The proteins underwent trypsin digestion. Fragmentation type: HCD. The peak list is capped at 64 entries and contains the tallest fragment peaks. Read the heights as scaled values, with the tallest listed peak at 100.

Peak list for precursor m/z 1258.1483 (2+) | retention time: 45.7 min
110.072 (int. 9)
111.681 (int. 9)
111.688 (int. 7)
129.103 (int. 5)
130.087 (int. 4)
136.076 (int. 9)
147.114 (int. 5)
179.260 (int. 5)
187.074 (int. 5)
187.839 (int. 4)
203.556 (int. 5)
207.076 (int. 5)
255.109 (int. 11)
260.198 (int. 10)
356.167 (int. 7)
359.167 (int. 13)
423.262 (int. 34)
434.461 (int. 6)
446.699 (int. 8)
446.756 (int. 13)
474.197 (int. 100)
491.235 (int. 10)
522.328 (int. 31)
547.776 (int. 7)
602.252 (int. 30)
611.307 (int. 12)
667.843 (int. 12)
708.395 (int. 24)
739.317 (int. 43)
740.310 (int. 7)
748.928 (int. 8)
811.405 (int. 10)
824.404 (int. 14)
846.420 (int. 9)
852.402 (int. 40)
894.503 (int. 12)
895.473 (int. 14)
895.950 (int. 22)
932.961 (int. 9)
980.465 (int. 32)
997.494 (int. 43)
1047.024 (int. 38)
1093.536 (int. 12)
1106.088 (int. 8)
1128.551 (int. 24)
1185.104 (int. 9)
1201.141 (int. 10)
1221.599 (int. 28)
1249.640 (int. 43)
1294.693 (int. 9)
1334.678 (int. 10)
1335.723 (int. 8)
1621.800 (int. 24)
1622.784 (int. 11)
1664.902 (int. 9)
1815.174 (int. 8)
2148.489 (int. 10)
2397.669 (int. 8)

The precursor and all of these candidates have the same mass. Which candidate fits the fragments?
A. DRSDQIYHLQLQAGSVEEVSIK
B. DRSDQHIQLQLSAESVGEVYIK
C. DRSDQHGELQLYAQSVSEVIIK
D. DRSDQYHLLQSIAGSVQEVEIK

B - DRSDQHIQLQLSAESVGEVYIK. Count the b and y ions that match: 7 for A, 24 for B, 8 for C and 7 for D.

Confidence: near certain, 99%
Peaks accounted for:
147.114  y1
260.198  y2
423.262  y3
522.328  y4
708.395  y6
894.503  y8
1294.693  y12
359.167  b3
474.197  b4
602.252  b5
739.317  b6
852.402  b7
980.465  b8
1093.536  b9
1221.599  b10
1334.678  b11
667.843  b11²⁺
1621.800  b14
811.405  b14²⁺
932.961  b17²⁺
997.494  b18²⁺
1047.024  b19²⁺
1128.551  b20²⁺
1185.104  b21²⁺
129.103  y1-H2O
130.087  y1-NH3
255.109  b2-NH3
895.950  b16-NH3²⁺
824.404  a7
1249.640  precursor-NH3²⁺
187.074  internal GE
110.072  imm H
136.076  imm Y